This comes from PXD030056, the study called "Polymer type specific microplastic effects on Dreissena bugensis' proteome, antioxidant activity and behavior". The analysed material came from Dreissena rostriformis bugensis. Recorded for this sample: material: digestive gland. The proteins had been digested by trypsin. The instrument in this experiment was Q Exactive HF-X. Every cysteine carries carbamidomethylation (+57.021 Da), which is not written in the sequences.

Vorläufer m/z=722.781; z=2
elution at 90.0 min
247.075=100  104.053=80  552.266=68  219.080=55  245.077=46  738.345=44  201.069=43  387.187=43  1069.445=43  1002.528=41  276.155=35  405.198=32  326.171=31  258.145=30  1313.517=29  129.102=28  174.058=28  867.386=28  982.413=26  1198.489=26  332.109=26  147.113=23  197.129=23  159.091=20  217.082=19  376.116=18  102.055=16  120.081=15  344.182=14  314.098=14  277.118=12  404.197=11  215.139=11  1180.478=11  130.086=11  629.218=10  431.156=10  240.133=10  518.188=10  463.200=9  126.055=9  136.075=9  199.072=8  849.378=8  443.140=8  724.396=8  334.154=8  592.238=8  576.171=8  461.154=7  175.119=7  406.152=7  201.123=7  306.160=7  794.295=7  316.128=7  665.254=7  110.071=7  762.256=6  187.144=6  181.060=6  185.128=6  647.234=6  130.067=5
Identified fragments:
147.113: y1
276.155: y2
405.198: y3
552.266: y4
738.345: y5
867.386: y6
982.413: y7
1069.445: y8
1198.489: y9
1313.517: y10
247.075: b2
376.116: b3
129.102: y1-18
130.086: y1-17
258.145: y2-18
387.187: y3-18
849.378: y6-18
1180.478: y9-18
219.080: a2
199.072: ES-18 internal
217.082: ES internal
245.077: DE internal
277.118: FE internal
306.160: WF-28 internal
314.098: DES-18 internal
316.128: EW internal
332.109: DES internal
334.154: WF internal
431.156: DEW internal
461.154: ESDE internal
463.200: EWF internal
518.188: SDEW internal
592.238: EWFE internal
102.055: imm(E)
104.053: imm(M)
120.081: imm(F)
159.091: imm(W)
Call: MDESDEWFEEK - high
Modified residues: none
Theoretical neutral mass: 1443.5500 Da
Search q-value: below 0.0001
Protein match: Sorting nexin-2 (DPMN_100729, A0A9D4LGF3)
Position in protein: 299-309
Measured neutral mass: 1443.547 Da
Order not shown by the fragments: none